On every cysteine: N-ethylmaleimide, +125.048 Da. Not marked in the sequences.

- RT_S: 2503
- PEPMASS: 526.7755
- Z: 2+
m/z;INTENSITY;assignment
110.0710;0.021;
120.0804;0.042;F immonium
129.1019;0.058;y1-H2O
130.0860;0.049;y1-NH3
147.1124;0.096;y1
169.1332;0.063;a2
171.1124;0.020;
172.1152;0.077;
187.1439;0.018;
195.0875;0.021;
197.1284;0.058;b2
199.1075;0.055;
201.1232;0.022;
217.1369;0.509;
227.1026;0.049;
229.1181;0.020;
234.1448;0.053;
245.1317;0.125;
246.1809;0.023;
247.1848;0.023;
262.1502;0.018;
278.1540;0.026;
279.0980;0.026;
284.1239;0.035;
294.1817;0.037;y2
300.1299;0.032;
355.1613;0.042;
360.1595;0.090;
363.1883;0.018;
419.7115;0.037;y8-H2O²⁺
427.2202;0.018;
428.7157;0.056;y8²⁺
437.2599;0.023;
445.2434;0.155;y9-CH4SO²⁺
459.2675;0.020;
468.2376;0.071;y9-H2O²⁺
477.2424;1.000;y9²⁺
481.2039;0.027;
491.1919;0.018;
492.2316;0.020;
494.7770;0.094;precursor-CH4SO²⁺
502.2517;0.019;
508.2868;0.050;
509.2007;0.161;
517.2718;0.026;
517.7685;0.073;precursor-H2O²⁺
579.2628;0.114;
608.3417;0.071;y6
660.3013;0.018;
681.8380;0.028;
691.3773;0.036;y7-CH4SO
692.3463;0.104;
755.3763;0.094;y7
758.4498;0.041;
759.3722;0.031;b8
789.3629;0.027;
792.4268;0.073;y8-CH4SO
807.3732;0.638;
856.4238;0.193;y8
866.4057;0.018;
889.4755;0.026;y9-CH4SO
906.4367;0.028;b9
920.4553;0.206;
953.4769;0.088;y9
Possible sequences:
1) VPTM[Oxidation]GSGLFK, 99%
Modifications: oxidation on M4 | Chemical formula: C47H77N11O14S | Matched intensity: 47% | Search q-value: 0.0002 | Precursor neutral mass: 1051.536 Da

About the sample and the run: Organisms in this study: Yarrowia lipolytica and Rhodotorula toruloides. Sample details: strain: IFO0880; material: cells; method: label-free data-dependent acquisition, Orbitrap Fusion Lumos. Protease: trypsin. These are HCD spectra.